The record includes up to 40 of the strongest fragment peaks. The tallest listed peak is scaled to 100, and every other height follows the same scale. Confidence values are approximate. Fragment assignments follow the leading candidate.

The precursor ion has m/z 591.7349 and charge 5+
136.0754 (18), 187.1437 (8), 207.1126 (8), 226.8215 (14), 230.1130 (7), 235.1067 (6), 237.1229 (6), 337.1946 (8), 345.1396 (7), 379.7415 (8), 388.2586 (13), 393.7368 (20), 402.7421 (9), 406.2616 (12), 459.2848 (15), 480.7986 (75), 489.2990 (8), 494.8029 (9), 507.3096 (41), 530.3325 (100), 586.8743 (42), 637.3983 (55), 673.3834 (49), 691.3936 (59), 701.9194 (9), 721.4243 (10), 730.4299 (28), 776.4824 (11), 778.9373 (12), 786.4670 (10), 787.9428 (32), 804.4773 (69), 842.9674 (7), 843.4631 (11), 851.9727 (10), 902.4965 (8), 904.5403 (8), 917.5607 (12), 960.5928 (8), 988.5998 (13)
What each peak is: 136.08 is imm Y, 207.11 is internal AY-28, 226.82 is y(3)^3+, 230.11 is internal TQ, 235.11 is internal AY, 345.14 is internal TQD, 379.74 is y(4)-17^2+, 388.26 is y(4)^2+, 406.26 is b(1), 480.80 is y(6)^2+, 489.30 is b(2)-18, 507.31 is b(2), 530.33 is y(7)^2+, 586.87 is y(8)^2+, 637.40 is y(9)^2+, 673.38 is b(4)-18, 691.39 is b(4), 701.92 is y(10)^2+, 721.42 is y(11)-18^2+, 730.43 is y(11)^2+, 776.48 is a(5), 778.94 is y(12)-18^2+, 786.47 is b(5)-18, 787.94 is y(12)^2+, 804.48 is b(5), 842.97 is y(13)-18^2+, 843.46 is y(13)-17^2+, 851.97 is y(13)^2+, 902.50 is y(14)^2+, 917.56 is b(6), 960.59 is y(6), 988.60 is b(7)
Likeliest peptide: (tmtpro)-TTPSIIAYTQDGETLVGQPAK(tmtpro)R (confidence 99%)
Mods: a TMTpro tag on the N-terminus and a TMTpro tag on K21; Theoretical neutral mass: 2953.6370 Da; Precursor mass error: +0.4 ppm; Matched intensity: 90%; Bond coverage: 17 of 21; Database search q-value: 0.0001; Order taken from the database: P3-S4, G17-Q18, A20-R22

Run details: Protease used: trypsin. The experiment used Orbitrap Fusion Lumos as its mass spectrometer.